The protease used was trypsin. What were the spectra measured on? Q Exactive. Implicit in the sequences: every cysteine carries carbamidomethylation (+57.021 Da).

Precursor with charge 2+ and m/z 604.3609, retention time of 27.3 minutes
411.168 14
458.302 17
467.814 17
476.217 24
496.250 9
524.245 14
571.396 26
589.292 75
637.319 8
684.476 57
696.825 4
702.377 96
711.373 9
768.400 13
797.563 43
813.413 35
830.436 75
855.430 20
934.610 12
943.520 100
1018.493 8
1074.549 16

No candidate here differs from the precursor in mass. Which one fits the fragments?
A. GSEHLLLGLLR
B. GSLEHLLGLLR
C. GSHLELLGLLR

Result: A, GSEHLLLGLLR.

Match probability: 99%
Peaks accounted for:
ion	m/z
y4	458.302
y5	571.396
y6	684.476
y7	797.563
y8	934.610
y8^2+	467.814
b4	411.168
b5	524.245
b6	637.319
a5	496.250